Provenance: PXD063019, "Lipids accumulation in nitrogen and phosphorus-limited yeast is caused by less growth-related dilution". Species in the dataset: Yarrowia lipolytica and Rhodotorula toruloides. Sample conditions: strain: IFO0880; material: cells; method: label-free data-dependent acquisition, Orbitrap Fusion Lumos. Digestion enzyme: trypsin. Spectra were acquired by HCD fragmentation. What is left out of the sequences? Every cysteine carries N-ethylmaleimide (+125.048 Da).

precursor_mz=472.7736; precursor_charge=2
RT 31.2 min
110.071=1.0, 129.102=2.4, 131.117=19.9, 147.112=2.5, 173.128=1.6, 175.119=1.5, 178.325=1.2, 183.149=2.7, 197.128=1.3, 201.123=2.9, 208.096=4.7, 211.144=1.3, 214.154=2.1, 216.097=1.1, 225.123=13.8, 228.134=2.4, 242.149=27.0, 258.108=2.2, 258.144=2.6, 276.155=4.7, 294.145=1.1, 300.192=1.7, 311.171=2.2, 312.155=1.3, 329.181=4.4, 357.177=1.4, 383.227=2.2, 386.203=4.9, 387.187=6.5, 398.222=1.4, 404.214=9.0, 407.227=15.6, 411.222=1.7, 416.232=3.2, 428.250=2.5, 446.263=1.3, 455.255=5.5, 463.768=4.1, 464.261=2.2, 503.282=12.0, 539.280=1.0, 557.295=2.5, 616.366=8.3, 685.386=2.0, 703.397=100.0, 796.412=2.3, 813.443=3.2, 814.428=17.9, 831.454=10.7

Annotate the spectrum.
147.112: y1 +K | 276.155: y2 +E | 404.214: y3 +Q | 503.282: y4 +V | 616.366: y5 +L | 703.397: y6 +S | 831.454: y7 +Q | 416.232: y7(2+) | 242.149: b2 +LQ | 329.181: b3 +S | 129.102: y1-H2O | 258.144: y2-H2O | 386.203: y3-H2O | 387.187: y3-NH3 | 685.386: y6-H2O | 813.443: y7-H2O | 814.428: y7-NH3 | 407.227: y7-H2O(2+) | 225.123: b2-NH3 | 311.171: b3-H2O | 312.155: b3-NH3 | 214.154: a2 | 463.768: parent-H2O(2+) | 464.261: parent-NH3(2+) | 173.128: internal-SL-CO | 201.123: internal-SL | 216.097: internal-QS | 228.134: internal-VQ | 258.108: internal-QE | 300.192: internal-SLV | 357.177: internal-VQE | 428.250: internal-QSLV

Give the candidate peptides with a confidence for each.
LQSLVQEK (prob. 99%)

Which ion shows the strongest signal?
m/z: 703.397 | Ion: y6 | Description: the last 6 residues (SLVQEK), charge 1+

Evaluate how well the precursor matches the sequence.
Using the theoretical m/z of 472.7742, one obtains an error of -1.3 ppm.

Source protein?
BY PROTMAP: gi|647403442|emb|CDR49556.1| RHTO0S28e00342g1_1 [Rhodosporidium toruloides] (FGENESH: predicted gene_5.247, A0A0K3CI09, Rhodotorula toruloides), residues 1626 to 1633 (other genes whose proteins hold it: 1).

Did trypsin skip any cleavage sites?
Missed sites: 0.